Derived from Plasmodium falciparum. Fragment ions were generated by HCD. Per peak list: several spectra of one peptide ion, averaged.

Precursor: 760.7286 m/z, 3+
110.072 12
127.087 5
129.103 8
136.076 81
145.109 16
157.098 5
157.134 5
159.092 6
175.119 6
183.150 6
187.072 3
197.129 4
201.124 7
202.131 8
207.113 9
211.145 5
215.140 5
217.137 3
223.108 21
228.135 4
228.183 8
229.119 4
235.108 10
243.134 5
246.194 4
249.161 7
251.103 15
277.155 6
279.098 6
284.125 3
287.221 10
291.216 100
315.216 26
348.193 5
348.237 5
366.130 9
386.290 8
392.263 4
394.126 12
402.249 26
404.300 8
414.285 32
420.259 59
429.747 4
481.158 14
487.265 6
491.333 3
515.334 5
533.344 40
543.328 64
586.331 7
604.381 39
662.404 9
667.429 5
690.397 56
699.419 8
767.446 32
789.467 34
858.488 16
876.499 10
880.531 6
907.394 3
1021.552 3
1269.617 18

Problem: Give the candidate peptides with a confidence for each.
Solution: (itraq4)-GIVEFVSYDDMLYAIEK(itraq4)
Certainty: 99%

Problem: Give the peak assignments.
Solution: 136.076 -> Imm-Y, 145.109 -> cleaved tag, 201.124 -> internal VE-CO, 202.131 -> b1, 207.113 -> internal YA-CO, 215.140 -> internal IE-CO, 223.108 -> internal SY-CO, 229.119 -> internal VE, 235.108 -> internal YA, 243.134 -> internal IE, 249.161 -> internal LY-CO, 251.103 -> internal SY, 277.155 -> internal LY, 279.098 -> internal YD, 287.221 -> a2, 291.216 -> y1, 315.216 -> b2, 348.193 -> internal LYA, 366.130 -> internal SYD, 386.290 -> a3, 394.126 -> internal YDD, 402.249 -> y2-H2O, 414.285 -> b3, 420.259 -> y2, 481.158 -> internal SYDD, 515.334 -> y3-H2O, 533.344 -> y3, 543.328 -> b4, 604.381 -> y4, 662.404 -> a5, 690.397 -> b5, 767.446 -> y5, 789.467 -> b6, 858.488 -> b7-H2O, 876.499 -> b7, 880.531 -> y6, 1021.552 -> b8-H2O, 1269.617 -> b10